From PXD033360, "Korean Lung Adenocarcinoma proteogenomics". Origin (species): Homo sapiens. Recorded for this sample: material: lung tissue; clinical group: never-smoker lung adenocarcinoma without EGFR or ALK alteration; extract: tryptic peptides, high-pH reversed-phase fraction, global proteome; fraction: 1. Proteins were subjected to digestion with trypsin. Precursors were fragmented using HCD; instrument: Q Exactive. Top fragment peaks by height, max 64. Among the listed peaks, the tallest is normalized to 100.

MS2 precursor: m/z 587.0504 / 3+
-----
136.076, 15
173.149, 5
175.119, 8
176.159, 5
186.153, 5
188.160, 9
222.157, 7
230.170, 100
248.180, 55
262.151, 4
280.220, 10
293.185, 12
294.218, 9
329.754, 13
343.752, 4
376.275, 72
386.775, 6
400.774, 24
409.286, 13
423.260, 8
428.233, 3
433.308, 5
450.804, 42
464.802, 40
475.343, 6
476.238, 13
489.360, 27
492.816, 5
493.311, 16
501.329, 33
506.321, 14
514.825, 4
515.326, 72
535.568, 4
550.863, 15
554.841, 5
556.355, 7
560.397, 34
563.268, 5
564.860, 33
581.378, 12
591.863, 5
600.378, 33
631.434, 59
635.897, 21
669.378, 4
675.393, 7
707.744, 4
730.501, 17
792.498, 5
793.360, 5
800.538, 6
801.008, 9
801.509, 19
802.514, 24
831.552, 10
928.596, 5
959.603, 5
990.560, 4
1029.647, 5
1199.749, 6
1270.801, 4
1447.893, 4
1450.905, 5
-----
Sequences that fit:
  [TMT6plex]-K[TMT6plex]VNQTVAALK[TMT6plex]	99%
PTMs: a TMT 6/10/11-plex tag on the N-terminus, a TMT 6/10/11-plex tag on K1 and a TMT 6/10/11-plex tag on K10
Monoisotopic mass: 1758.1336 Da
Precursor mass error: -2.4 ppm
Backbone bonds with an ion: 9 of 9
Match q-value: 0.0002
From protein: Ribonuclease H2 subunit B (RNASEH2B, Q5TBB1)
Residues: 170-179
Observed mass: 1758.129 Da
Ion assignments:
-----
136.076, 15 "?"
173.149, 5 "?"
175.119, 8 "?"
176.159, 5 "?"
186.153, 5 "?"
188.160, 9 "?"
222.157, 7 "?"
230.170, 100 "cleaved tag"
248.180, 55 "?"
262.151, 4 "?"
280.220, 10 "?"
293.185, 12 "?"
294.218, 9 "b1^2"
329.754, 13 "?"
343.752, 4 "b2^2"
376.275, 72 "y1"
386.775, 6 "?"
400.774, 24 "b3^2"
409.286, 13 "?"
423.260, 8 "?"
428.233, 3 "?"
433.308, 5 "?"
450.804, 42 "?"
464.802, 40 "b4^2"
475.343, 6 "?"
476.238, 13 "?"
489.360, 27 "y2"
492.816, 5 "?"
493.311, 16 "?"
501.329, 33 "?"
506.321, 14 "b5-18^2"
514.825, 4 "?"
515.326, 72 "b5^2"
535.568, 4 "?"
550.863, 15 "?"
554.841, 5 "?"
556.355, 7 "?"
560.397, 34 "y3"
563.268, 5 "?"
564.860, 33 "b6^2"
581.378, 12 "prec-17^3"
591.863, 5 "b7-17^2"
600.378, 33 "b7^2"
631.434, 59 "y4"
635.897, 21 "b8^2"
669.378, 4 "?"
675.393, 7 "?"
707.744, 4 "?"
730.501, 17 "y5"
792.498, 5 "?"
793.360, 5 "?"
800.538, 6 "b3"
801.008, 9 "?"
801.509, 19 "?"
802.514, 24 "?"
831.552, 10 "y6"
928.596, 5 "b4"
959.603, 5 "y7"
990.560, 4 "?"
1029.647, 5 "b5"
1199.749, 6 "b7"
1270.801, 4 "?"
1447.893, 4 "?"
1450.905, 5 "?"
-----